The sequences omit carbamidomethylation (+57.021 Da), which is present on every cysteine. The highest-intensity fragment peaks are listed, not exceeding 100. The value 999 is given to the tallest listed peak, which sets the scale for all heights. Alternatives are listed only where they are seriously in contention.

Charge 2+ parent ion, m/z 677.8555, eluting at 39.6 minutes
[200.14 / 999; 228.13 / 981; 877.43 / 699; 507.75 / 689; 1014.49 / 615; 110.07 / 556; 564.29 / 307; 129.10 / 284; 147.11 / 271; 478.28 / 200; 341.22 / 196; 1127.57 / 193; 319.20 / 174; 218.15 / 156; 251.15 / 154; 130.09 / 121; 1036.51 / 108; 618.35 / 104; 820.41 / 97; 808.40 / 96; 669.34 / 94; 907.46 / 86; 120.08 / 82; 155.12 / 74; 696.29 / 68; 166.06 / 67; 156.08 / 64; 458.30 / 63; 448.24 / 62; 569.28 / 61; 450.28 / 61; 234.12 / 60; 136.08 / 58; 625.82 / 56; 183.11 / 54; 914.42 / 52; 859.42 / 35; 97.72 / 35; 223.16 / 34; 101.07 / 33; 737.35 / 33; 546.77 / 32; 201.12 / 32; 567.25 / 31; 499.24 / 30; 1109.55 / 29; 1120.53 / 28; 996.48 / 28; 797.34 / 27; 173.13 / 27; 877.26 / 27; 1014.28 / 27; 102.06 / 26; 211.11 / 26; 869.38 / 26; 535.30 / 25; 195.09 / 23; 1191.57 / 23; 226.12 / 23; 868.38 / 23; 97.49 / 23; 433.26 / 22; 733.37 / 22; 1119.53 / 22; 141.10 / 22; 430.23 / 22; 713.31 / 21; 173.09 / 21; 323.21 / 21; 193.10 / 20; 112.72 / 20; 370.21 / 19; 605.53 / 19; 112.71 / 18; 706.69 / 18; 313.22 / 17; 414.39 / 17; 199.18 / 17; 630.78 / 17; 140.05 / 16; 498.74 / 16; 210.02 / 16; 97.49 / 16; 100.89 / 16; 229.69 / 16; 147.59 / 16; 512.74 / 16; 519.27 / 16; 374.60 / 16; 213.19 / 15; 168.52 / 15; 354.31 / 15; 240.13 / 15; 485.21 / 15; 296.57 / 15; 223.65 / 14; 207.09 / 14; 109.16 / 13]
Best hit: NIIHGSDAVETAK, 0.99
Formula: C57H95N17O21
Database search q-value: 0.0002
Protein's organism: Nematostella vectensis
Neutral mass: 1353.696 Da
Stretches of unproven order: N1-I2
Fragment assignments: imm. E 102.06, imm. H 110.07, y1-H2O+ 129.10, y1-NH3+ 130.09, y1+ 147.11, internal TA 173.09, internal HG 195.09, a2+ 200.14, y2-NH3+ 201.12, b2-NH3+ 211.11, y2+ 218.15, internal IH-CO 223.16, b2+ 228.13, internal IH 251.15, a3+ 313.22, y3+ 319.20, b3-H2O+ 323.21, b3+ 341.22, y4-H2O+ 430.23, y4+ 448.24, a4+ 450.28, b4+ 478.28, y10-H2O++ 498.74, y10-NH3++ 499.24, y10++ 507.75, b5+ 535.30, y11++ 564.29, b11++ 569.28, y6+ 618.35, p-NH3++ 669.34, y7+ 733.37, b7+ 737.35, b8+ 808.40, y8+ 820.41, y9-H2O+ 859.42, y9+ 877.43, b9+ 907.46, y10-H2O+ 996.48, y10+ 1014.49, b10+ 1036.51, y11-H2O+ 1109.55, b11-H2O+ 1119.53, b11-NH3+ 1120.53, y11+ 1127.57, b12-NH3+ 1191.57

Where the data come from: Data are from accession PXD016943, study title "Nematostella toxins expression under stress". Organism: Nematostella vectensis. Conditions of this sample: material: whole polyps (3 females pooled); strain: North Carolina population; treatment: control (20 °C, normal conditions). Digestion of the proteins employed trypsin. Instrument and fragmentation method: Q Exactive, HCD.